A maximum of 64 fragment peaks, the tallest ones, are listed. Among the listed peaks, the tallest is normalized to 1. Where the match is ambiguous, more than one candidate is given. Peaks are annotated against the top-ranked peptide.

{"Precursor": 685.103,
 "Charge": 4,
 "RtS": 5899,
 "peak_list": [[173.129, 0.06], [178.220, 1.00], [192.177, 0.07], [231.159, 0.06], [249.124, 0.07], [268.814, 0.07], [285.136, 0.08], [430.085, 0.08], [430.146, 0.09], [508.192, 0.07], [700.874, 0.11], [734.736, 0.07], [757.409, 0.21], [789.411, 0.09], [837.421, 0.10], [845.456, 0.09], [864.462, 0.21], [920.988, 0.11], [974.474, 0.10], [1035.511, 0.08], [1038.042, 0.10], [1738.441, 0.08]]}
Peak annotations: {"837.421": "y_7", "974.474": "y_8", "700.874": "y_11^2+", "757.409": "y_12^2+", "864.462": "y_14^2+", "920.988": "y_15^2+", "1038.042": "y_17^2+", "249.124": "a_2"}
Putative peptide: FEDGTISFLDVIALK(+114.04)HGFDTLER
Reliability: very likely
PTMs: a diglycine remnant of ubiquitin on K15
Formula: C124H189N31O39
Order not shown by the fragments: F1-I6, S7-F8, D10-V11, A13-K15, G17-R23

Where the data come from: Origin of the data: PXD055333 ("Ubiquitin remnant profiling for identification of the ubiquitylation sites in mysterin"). The analysed material came from Homo sapiens. The study maps ubiquitylation sites in the ubiquitin ligase mysterin by ubiquitin remnant (K-ε-GG) profiling. HEK293T cells transiently expressed FLAG-tagged wild-type mysterin or its RING finger, RZ finger, ATPase, or combined mutants, or an empty mock control, each in duplicate. Conditions of this sample: strain: HEK293T; material: cells; genotype: mysterin RING finger mutant (H4014N) overexpression; extract: K-ε-GG ubiquitin remnant peptide enrichment. Proteins were subjected to digestion with trypsin. The peptide ions were fragmented by HCD; the mass spectrometer was Orbitrap Fusion Lumos.